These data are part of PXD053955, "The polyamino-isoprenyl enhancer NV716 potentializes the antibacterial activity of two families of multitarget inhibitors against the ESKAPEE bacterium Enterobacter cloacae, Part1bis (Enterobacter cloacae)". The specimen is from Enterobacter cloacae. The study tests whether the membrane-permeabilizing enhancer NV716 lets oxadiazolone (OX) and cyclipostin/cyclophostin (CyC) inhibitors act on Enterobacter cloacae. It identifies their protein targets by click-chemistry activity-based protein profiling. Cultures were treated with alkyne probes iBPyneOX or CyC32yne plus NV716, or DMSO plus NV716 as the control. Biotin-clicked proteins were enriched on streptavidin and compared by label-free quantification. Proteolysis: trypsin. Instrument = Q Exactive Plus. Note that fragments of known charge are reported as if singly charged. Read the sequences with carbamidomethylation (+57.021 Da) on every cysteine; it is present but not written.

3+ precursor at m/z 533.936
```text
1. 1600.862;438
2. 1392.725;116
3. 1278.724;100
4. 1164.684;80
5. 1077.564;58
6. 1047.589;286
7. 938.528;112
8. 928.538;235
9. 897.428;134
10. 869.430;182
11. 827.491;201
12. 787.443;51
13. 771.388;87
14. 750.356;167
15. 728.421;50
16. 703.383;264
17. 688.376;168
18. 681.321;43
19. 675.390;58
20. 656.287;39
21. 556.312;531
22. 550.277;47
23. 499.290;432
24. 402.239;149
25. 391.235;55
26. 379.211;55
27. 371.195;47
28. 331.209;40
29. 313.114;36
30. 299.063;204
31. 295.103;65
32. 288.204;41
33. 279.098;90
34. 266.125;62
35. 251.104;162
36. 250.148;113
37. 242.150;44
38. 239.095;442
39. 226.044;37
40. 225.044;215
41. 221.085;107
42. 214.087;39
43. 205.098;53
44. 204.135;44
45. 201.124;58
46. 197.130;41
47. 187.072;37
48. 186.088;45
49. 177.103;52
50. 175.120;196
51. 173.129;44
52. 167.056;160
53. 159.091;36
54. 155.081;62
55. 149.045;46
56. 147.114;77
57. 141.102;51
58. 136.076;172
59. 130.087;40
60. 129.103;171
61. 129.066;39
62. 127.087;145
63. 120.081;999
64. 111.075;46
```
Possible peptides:
1. IQHQGEGFFGPPTGK, 0.99
Mods: none; Calculated mass: 1598.7841 Da; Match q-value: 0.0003; Residues the ladder does not order: I1-Q2, Q4-G7, P12-T13
Annotation: 120.08 (imm(F)), 556.31 (y(6)), 499.29 (y(5)), 703.38 (y(7)), 869.43 (a(8)), 129.10 (y(1)-H2O), 750.36 (b(7)), 402.24 (y(4)), 897.43 (b(8)), 250.15 (y(5)²⁺), 147.11 (y(1)), 379.21 (b(3)), 204.14 (y(2)), 242.15 (b(2)), 130.09 (y(1)-NH3)